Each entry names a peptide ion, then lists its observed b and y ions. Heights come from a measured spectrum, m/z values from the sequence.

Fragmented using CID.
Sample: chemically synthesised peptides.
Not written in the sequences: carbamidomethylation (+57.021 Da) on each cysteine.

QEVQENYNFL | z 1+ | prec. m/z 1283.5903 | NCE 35
357.177 2 b3
393.213 1 y3
485.235 3 b4
556.277 1 y4
614.278 15 b5
670.320 9 y5
728.321 15 b6
799.362 17 y6
891.384 35 b7
927.421 35 y7
1005.427 34 b8
1026.489 22 y8
1152.496 100 b9
1155.532 1 y9

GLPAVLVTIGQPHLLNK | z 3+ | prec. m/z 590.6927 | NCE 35
171.113 2 b2
244.166 1 y4 2+
261.156 1 y2
268.166 1 b3
312.695 2 y5 2+
339.203 3 b4
361.221 7 y6 2+
374.240 1 y3
425.251 39 y7 2+
438.271 5 b5
453.761 13 y8 2+
487.324 1 y4
510.303 7 y9 2+
551.355 6 b6
560.827 9 y10 2+
610.362 8 y11 2+
624.383 1 y5
642.377 1 b13 2+
650.424 4 b7
666.904 16 y12 2+
698.919 2 b14 2+
716.438 11 y13 2+
721.436 3 y6
751.471 8 b8
755.461 1 b15 2+
800.483 100 y15 2+
812.483 2 b16 2+
849.494 1 y7
864.555 3 b9
906.516 1 y8
921.577 24 b10
1049.635 1 b11

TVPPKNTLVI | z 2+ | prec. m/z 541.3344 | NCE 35
201.123 2 b2
231.170 2 y2
262.166 1 b5 2+
298.176 1 b3
344.224 1 y6 2+
344.254 1 y3
369.711 1 b7 2+
395.229 1 b4
426.253 3 b8 2+
441.276 100 y8 2+
445.302 1 y4
475.787 19 b9 2+
490.811 1 y9 2+
523.324 15 b5
637.367 1 b6
687.440 1 y6
738.414 1 b7
784.493 1 y7
851.499 3 b8
881.545 6 y8
950.567 2 b9

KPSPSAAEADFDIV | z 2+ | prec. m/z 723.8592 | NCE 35
226.155 1 b2
231.170 2 y2
313.187 2 b3
320.177 1 b7 2+
346.197 1 y3
384.698 1 b8 2+
410.240 1 b4
420.217 1 b9 2+
477.730 1 b10 2+
493.266 2 y4
497.272 2 b5
551.264 2 b11 2+
568.309 5 b6
608.778 48 b12 2+
639.346 8 b7
665.320 100 b13 2+
679.330 3 y6
768.389 10 b8
808.372 2 y7
839.426 8 b9
879.409 2 y8
950.447 1 y9
954.453 8 b10
1037.479 1 y10
1101.521 7 b11
1134.531 2 y11
1216.548 20 b12
1221.563 1 y12
1318.616 1 y13
1329.632 1 b13

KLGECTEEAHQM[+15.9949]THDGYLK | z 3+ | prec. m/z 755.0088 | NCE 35
240.644 2 y4 2+
242.186 6 b2
260.197 5 y2
298.158 18 y5 2+
299.208 1 b3
345.168 10 b6 2+
417.211 1 y7 2+
423.260 6 y3
428.250 4 b4
474.211 3 b8 2+
480.282 37 y4
490.729 2 y8 2+
554.758 12 y9 2+
578.259 13 b10 2+
588.281 4 b5
595.309 10 y5
623.288 19 y10 2+
642.288 23 b11 2+
658.806 59 y11 2+
715.806 15 b12 2+
723.328 100 y12 2+
732.367 24 y6
766.329 6 b13 2+
818.371 4 b7
833.415 11 y7
834.859 4 b14 2+
838.373 8 y14 2+
892.372 60 b15 2+
918.388 19 y15 2+
920.883 7 b16 2+
947.414 33 b8
980.451 19 y8
982.909 8 y16 2+
1002.415 45 b17 2+
1011.420 84 y17 2+
1018.451 19 b9
1058.957 55 b18 2+
1067.962 85 y18 2+
1108.509 8 y9
1155.510 13 b10
1245.568 4 y10
1283.568 2 b11
1316.605 2 y11